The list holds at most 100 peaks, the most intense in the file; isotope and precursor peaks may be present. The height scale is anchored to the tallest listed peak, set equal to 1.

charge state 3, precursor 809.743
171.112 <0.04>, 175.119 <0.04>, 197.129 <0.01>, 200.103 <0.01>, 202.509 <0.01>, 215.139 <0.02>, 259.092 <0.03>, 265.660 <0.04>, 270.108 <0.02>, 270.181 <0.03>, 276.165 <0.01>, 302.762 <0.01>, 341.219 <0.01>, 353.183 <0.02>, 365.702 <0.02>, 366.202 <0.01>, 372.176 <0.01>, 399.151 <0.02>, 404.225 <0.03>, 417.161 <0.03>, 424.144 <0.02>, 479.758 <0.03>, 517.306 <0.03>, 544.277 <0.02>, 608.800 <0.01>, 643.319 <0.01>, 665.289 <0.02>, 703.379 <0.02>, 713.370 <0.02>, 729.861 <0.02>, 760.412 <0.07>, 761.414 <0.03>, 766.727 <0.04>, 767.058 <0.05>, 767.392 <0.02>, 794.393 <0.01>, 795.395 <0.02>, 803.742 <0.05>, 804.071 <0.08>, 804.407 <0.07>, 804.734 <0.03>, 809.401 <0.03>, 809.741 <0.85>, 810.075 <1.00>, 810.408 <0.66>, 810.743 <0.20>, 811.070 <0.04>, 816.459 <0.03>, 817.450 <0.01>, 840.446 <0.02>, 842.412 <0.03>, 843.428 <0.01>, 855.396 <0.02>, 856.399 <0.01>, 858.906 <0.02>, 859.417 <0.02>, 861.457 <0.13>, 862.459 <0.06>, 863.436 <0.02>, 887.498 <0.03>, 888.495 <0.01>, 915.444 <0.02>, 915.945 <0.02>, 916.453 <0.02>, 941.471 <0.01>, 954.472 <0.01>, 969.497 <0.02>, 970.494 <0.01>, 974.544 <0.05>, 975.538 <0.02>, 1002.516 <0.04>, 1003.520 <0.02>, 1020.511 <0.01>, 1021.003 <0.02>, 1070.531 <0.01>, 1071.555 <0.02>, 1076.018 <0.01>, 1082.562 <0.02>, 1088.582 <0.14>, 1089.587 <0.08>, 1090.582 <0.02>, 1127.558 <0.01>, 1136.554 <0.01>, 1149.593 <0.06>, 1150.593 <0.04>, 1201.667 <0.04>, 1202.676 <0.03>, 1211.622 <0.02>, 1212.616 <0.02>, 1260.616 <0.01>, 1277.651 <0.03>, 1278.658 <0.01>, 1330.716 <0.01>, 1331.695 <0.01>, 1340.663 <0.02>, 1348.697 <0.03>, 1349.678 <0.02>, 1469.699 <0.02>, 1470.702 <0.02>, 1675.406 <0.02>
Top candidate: ELQARIEELEEEVEAERQAR (prob. 0.99)
Monoisotopic mass: 2426.2037 Da; Cleavages seen: 11 of 19; Order not shown by the fragments: L2-R5, L9-E10, V13-E14, A15-E16, R17-A19
Annotation:
ion	m/z
precursor^3+ isotope	810.075
precursor^3+	809.741
precursor^3+ 2nd isotope	810.408
precursor^3+ 3rd isotope	810.743
precursor-NH3^3+	804.071
precursor-NH3^3+ isotope	804.407
y19^2+	1149.593
precursor-H2O^3+	803.742
y19^3+ isotope	767.058
y4^2+	265.660
y1	175.119
y19^3+	766.727
y8^2+	479.758
y7-NH3	842.412
y15^2+	915.444
a2	215.139
b8	969.497
y9^2+	544.277
y19^3+ 2nd isotope	767.392
y6-NH3	713.370
y6^2+	365.702
b11	1340.663
y15^2+ isotope	915.945
b7	840.446
b10 isotope	1212.616
b10	1211.622
y14^2+	858.906
y12^2+	729.861
b12	1469.699
b3-H2O	353.183
b12 isotope	1470.702
y15^2+ 2nd isotope	916.453
y10^2+	608.800
b8 isotope	970.494
y6^2+ isotope	366.202
y17-NH3^2+	1020.511
y9-NH3	1070.531
y13^2+	794.393
y8-NH3	941.471
int(IEE)	372.176
Probable second peptide in the scan: AVVAQFDAGELITQR, 2+, precursor 809.43. Ions: b2 171.112, b3 270.181, b4 341.219, y3 404.225, y4 517.306, y7 816.459, y8 887.498, y9 1002.516, y11 1277.651

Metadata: The sample was obtained from Drosophila melanogaster. The sample: material: flight muscle. The sample was digested using trypsin. The measurements used Q Exactive HF as the mass spectrometer and HCD for fragmentation.